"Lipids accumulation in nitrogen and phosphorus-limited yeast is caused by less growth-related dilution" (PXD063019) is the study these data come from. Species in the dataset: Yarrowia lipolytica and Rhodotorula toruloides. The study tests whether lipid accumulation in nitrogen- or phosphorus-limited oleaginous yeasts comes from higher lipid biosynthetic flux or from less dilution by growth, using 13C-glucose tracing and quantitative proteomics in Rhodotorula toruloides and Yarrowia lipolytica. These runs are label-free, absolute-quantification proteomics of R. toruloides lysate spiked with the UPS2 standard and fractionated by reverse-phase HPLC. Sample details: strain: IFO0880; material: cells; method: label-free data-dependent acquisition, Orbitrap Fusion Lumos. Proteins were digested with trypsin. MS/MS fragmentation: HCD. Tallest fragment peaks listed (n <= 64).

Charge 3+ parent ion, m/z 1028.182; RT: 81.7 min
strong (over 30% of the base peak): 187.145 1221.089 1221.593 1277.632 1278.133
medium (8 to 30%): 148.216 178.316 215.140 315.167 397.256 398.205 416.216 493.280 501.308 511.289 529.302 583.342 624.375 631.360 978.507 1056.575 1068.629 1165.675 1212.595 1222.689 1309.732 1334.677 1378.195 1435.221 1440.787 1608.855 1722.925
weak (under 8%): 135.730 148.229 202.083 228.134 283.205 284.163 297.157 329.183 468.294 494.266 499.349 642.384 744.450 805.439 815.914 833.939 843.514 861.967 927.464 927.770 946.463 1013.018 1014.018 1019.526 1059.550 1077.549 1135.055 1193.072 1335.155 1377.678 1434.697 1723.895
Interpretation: TLNSLLGDDQATMGGPAMSGPPQVIYAHLK [confident]
Share of listed intensity explained: 76%
Neutral mass: 3081.524 Da
Stretches of unproven order: T1-L2, G7-D8, Q10-T12, P16-A17, P22-Q23, H28-K30
Fragment annotation: 187.145 a2; 202.083 internal NS; 215.140 b2; 228.134 internal LN; 297.157 internal LNS-H2O; 315.167 internal LNS; 329.183 b3; 397.256 y3; 398.205 b4-H2O; 416.216 b4; 468.294 y4; 501.308 a5; 511.289 b5-H2O; 529.302 b5; 583.342 y10++; 624.375 b6-H2O; 631.360 y5; 642.384 b6; 744.450 y6; 843.514 y7; 861.967 y17++; 927.464 y18++; 1068.629 y9; 1077.549 y21++; 1135.055 y22++; 1165.675 y10; 1212.595 b12-NH3; 1221.089 y24++; 1221.593 y24++ M+1; 1222.689 y11; 1277.632 y25++; 1278.133 y25++ M+1; 1309.732 y12; 1377.678 y27++; 1434.697 y28++; 1440.787 y13; 1608.855 y15; 1722.925 y17